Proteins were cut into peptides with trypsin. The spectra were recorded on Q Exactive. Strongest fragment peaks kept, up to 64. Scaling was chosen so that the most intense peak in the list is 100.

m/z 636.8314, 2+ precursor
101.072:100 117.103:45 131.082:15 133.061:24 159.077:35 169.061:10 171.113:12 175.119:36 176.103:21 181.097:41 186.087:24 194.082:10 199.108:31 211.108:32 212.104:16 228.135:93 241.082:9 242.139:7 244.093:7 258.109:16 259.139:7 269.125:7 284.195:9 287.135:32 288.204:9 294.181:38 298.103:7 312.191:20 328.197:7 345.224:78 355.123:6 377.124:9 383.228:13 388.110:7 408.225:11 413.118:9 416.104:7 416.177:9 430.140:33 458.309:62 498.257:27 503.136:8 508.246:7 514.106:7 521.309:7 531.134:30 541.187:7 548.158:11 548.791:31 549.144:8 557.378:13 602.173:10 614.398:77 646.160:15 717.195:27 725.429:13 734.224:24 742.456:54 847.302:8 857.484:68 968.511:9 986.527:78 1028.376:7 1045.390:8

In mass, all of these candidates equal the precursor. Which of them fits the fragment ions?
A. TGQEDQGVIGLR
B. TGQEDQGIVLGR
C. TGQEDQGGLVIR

Pick A, TGQEDQGVIGLR. Series b and y, matched ions: 12 for A, 10 for B and 10 for C.

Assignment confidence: 99%
Peak annotations:
101.07  imm. Q
345.22  y3
986.53  y9
614.40  y6
857.48  y8
458.31  y4
742.46  y7
175.12  y1
159.08  b2
287.14  b3
548.79  y10-H2O++
186.09  int. GQ
258.11  int. QE
131.08  a2
725.43  y7-NH3
557.38  y5
171.11  int. IG
968.51  y9-H2O
288.20  y2
416.18  b4
284.20  int. IGL
328.20  y3-NH3
269.13  b3-H2O
244.09  int. DQ
259.14  a3